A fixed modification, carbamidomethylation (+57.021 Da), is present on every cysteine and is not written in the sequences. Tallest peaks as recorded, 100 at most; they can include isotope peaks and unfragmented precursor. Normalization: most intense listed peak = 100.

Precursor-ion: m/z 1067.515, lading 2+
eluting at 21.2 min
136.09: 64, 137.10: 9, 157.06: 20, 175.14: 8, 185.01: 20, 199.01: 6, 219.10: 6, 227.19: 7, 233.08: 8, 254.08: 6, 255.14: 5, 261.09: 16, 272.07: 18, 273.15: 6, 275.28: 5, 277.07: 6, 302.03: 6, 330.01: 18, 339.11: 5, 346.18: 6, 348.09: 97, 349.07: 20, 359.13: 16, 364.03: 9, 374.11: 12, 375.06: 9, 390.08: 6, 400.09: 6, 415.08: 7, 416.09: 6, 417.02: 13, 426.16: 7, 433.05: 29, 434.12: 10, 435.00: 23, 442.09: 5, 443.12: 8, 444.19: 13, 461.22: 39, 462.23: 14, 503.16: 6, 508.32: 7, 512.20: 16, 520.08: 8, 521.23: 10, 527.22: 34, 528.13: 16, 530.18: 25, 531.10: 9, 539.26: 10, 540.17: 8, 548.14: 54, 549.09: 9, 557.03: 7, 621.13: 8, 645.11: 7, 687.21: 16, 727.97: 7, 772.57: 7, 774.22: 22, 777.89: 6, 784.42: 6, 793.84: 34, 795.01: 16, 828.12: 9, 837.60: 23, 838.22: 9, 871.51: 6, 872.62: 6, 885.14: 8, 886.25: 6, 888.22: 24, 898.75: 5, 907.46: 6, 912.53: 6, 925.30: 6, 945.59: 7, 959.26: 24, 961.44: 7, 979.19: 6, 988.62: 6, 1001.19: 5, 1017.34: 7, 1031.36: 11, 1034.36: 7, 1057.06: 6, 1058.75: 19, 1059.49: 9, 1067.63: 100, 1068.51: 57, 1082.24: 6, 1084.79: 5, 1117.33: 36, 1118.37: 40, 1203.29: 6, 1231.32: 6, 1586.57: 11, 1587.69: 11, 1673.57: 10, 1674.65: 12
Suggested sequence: SPYLSPTGTISAANSCPASPR
Est. probability: 99%
PTMs: only the fixed ones
Theoretical neutral mass: 2133.0161 Da
Protein match: Forkhead box K, isoform N (FoxK, M9PF47)
Residues: 397-417
Taxon: Drosophila melanogaster
Observed mass: 2133.015 Da
Residues whose order the peaks leave open: S1-P2, T7-I10, S11-A12, P17-A18
Assignments: 175.14: y1, 272.07: y2, 359.13: y3, 527.22: y5, 687.21: y6, 774.22: y7, 888.22: y8, 959.26: y9, 1117.33: y11, 1586.57: y16, 793.84: y16^2, 1673.57: y17, 837.60: y17^2, 185.01: b2, 348.09: b3, 461.22: b4, 548.14: b5, 645.11: b6, 1017.34: b10, 254.08: y2-H2O, 330.01: b3-H2O, 443.12: b4-H2O, 530.18: b5-H2O, 433.05: a4, 157.06: y1-H2O or a2, 1058.75: precursor-H2O^2, 136.09: Imm-Y, 462.23: b4 13C, 528.13: y5 13C, 531.10: b5-H2O 13C, 549.09: b5 13C, 1587.69: y16 13C, 1674.65: y17 13C

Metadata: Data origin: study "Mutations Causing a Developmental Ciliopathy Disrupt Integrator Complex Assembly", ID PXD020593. The study's record names Drosophila melanogaster and Homo sapiens. Sample details: strain: S2. The peptides come from proteins digested with trypsin. Data were collected on Orbitrap Fusion. Fragment m/z values are accurate only to about 0.5.